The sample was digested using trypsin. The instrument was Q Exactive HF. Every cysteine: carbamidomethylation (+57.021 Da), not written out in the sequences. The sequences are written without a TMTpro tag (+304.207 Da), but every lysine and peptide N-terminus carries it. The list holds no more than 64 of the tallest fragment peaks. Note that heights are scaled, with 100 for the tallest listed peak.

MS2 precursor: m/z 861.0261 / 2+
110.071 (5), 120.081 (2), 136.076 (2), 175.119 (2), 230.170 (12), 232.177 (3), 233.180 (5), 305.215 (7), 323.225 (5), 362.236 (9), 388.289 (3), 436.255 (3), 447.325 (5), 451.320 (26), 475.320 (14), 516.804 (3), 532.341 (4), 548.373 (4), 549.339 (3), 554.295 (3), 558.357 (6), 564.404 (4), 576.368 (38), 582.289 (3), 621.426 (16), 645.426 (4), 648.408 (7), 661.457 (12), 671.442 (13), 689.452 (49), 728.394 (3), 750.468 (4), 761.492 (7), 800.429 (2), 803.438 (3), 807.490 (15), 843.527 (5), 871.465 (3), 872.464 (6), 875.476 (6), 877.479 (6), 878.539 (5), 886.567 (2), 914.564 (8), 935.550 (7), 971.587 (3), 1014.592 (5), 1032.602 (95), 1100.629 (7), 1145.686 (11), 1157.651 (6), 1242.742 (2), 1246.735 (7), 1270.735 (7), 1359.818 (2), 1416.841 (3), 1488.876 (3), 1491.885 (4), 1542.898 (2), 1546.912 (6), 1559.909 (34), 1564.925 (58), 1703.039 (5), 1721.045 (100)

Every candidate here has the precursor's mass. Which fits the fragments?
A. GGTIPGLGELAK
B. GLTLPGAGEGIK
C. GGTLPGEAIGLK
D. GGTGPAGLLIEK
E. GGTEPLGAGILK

Choose B, GLTLPGAGEGIK. Matched b and y ions by option: 4 for A, 21 for B, 8 for C, 4 for D and 6 for E.

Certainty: almost certain
Fragment annotation: 305.22 is intact tag | 362.24 is b1 | 447.33 is a2 | 451.32 is y1 | 475.32 is b2 | 516.80 is y8^2 | 548.37 is a3 | 558.36 is b3-H2O | 564.40 is y2 | 576.37 is b3 | 621.43 is y3 | 661.46 is a4 | 671.44 is b4-H2O | 689.45 is b4 | 750.47 is y4 | 807.49 is y5 | 843.53 is b6 | 886.57 is a7 | 914.56 is b7 | 935.55 is y7 | 971.59 is b8 | 1014.59 is y8-H2O | 1032.60 is y8 | 1100.63 is b9 | 1145.69 is y9 | 1157.65 is b10 | 1242.74 is a11 | 1246.74 is y10 | 1270.74 is b11 | 1359.82 is y11 | 1721.05 is parent